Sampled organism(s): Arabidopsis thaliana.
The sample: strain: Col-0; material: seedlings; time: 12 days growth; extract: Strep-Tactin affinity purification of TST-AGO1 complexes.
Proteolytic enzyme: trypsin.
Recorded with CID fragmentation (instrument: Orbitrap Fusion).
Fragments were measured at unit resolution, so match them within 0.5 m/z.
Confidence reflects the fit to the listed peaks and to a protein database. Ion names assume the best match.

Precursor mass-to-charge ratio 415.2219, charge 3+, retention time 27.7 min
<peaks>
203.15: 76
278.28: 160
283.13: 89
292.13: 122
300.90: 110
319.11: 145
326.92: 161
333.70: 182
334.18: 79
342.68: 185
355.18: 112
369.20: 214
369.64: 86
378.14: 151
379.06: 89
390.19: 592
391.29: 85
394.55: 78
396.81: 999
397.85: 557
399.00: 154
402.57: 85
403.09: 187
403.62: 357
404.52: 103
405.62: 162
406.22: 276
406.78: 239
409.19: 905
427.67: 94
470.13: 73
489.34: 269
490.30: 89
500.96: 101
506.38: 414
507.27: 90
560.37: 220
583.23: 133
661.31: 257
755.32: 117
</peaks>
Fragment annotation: [(319.11, "y3 +ATK"), (390.19, "y4 +A"), (489.34, "y5 +V"), (560.37, "y6 +A"), (661.31, "y7 +T"), (369.20, "b3 +C[Carbamidomethyl]AH"), (470.13, "b4 +T"), (583.23, "b5 +L"), (292.13, "b5++"), (342.68, "b6++ +T"), (755.32, "b7 +A"), (378.14, "b7++"), (427.67, "b8++ +V"), (333.70, "b6-H2O++"), (409.19, "prec-H2O+++"), (391.29, "y4 M+1"), (490.30, "y5 M+1")]
ID: C[Carbamidomethyl]AHTLTAVAATK (very high, 99%)
Modified residues: carbamidomethylation on C1
Share of listed intensity explained: 45%